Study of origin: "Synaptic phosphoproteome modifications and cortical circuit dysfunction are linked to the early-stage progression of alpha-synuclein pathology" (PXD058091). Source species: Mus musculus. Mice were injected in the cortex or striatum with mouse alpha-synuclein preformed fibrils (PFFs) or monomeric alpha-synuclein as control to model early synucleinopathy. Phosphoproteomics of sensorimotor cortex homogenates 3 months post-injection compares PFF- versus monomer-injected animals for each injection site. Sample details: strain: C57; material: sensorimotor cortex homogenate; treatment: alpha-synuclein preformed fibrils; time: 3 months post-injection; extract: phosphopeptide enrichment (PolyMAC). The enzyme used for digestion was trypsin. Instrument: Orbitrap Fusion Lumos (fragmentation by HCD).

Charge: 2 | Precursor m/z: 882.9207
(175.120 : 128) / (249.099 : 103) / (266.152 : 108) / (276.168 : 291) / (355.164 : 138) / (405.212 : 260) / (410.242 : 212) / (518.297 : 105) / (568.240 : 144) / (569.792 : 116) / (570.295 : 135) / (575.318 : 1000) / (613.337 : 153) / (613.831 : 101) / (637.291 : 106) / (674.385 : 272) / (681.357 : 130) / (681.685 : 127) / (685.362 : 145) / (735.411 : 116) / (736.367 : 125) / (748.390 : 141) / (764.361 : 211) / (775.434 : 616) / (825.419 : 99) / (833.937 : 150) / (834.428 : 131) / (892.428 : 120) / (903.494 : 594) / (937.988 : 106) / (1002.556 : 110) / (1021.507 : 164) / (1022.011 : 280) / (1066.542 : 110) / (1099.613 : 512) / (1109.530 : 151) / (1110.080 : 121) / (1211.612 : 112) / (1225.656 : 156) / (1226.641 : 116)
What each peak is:
y1: 175.120
y2: 276.168
y3: 405.212
y4: 518.297
y5: 575.318
y6: 674.385
y7: 775.434
y8: 903.494
y9: 1002.556
y10: 1099.613
b4: 355.164
y12-H3PO4: 1225.656
y12-H3PO4^2: 613.337
y14-H3PO4^2: 685.362
b7-H3PO4: 568.240
b9-H3PO4: 764.361
b10-H3PO4: 892.428
ID: [Gln->pyro-Glu]-QSVGSGS[Phospho]PVQTVGLETR
Certainty: high
Molecular formula: C70H118N21O30P
Theoretical neutral mass: 1763.8091 Da
Precursor error: +10.0 ppm
Explained intensity: 62%
Backbone bonds with an ion: 11 of 16
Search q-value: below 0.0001
Source protein: Adenomatous polyposis coli protein (Apc, Q61315)
Order not shown by the fragments: Q1-G4, S5-S7